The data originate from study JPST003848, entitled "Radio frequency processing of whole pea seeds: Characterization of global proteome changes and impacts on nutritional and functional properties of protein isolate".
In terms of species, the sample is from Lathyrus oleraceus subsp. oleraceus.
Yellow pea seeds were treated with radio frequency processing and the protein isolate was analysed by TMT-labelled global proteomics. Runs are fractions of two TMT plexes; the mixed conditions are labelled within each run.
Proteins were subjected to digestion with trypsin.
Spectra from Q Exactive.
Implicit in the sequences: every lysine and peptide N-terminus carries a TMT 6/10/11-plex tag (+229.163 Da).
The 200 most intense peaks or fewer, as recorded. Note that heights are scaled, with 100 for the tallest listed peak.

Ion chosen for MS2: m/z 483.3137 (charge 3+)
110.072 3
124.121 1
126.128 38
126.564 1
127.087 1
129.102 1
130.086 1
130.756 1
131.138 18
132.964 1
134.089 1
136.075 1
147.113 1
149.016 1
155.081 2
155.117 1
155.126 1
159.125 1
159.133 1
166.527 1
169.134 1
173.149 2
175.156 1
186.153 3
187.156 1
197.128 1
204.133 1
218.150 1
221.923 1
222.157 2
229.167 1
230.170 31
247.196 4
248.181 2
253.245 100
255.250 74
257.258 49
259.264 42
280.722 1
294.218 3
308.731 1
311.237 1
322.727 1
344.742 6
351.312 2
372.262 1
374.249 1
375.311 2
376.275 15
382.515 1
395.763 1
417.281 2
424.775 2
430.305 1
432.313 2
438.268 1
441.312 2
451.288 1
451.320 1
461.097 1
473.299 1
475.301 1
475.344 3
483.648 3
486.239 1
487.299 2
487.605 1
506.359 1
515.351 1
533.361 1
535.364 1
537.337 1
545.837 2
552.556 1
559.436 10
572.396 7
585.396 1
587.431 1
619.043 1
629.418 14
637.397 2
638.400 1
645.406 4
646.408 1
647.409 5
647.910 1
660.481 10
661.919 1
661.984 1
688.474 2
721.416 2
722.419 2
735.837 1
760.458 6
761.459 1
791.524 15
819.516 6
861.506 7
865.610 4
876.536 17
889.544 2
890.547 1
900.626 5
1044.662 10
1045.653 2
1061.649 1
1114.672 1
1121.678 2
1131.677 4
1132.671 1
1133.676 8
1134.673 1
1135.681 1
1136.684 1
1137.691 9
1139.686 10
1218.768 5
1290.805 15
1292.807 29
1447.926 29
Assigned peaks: y1 at 376.275, y2 at 475.344, y3 at 572.396, y4 at 629.418, y5 at 760.458, y6 at 861.506, b1 at 587.431, b1(2+) at 294.218, b2 at 688.474, b2(2+) at 344.742, b3 at 819.516, b4 at 876.536, b5(2+) at 487.299, a1 at 559.436, a2 at 660.481, a3 at 791.524, parent at 1447.926, cleaved tag at 230.170, tag reporter at 126.128, tag reporter at 131.138, y5 iso1 at 761.459
Hits:
1. KTMGPVK - 99%
Formula: C57[13C]12H121N12[15N]3O15S
Precursor mass error: -0.6 ppm
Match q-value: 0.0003
Order not fixed by the main ion series: none